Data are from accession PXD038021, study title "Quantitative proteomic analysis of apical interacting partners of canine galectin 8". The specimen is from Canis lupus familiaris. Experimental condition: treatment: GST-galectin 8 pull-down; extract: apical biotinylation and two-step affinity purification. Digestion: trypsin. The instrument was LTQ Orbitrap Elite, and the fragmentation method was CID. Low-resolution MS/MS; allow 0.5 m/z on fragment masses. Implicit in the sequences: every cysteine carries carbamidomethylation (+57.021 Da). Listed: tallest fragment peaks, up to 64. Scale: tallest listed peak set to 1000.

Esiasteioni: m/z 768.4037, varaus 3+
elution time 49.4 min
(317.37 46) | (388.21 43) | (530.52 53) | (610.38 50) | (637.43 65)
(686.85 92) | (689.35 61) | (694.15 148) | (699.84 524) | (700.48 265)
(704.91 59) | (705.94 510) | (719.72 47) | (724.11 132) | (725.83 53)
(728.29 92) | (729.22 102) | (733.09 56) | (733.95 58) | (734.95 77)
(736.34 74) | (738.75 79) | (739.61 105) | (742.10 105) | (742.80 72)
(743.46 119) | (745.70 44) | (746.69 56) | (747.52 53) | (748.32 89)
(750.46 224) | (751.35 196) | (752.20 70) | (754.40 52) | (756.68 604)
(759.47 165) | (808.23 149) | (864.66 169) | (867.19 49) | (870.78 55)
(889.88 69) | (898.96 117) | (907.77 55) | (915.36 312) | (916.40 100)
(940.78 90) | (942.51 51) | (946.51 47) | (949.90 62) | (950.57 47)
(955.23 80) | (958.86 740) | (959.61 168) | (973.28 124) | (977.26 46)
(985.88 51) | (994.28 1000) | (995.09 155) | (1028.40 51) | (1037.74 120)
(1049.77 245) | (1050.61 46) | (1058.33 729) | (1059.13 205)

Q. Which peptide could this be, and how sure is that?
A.
1. STQASTLELTEISKENVLKPD	very strong

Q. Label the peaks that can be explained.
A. y8 = 942.51; y12^2+ = 686.85; y13^2+ = 743.46; y14^2+ = 808.23; y15^2+ = 864.66; y16^2+ = 915.36; y17^2+ = 958.86; y18^2+ = 994.28; y19^2+ = 1058.33; y19^3+ = 705.94; y20^3+ = 739.61; b4 = 388.21; b7 = 689.35; b16^2+ = 867.19; b18^2+ = 973.28; b20^3+ = 724.11

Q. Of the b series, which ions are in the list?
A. b4, b7, b16, b18 and b20.

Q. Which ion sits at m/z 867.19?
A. m/z 867.19 is identified as b16^2+, representing the first 16 residues (STQASTLELTEISKEN), charge 2+.

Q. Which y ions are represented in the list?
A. y8, y12, y13, y14, y15, y16, y17, y18, y19 and y20.

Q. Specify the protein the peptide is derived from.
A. Galectin (A0A8C0PTM7), residues 222 to 242 (other genes whose proteins hold it: 8).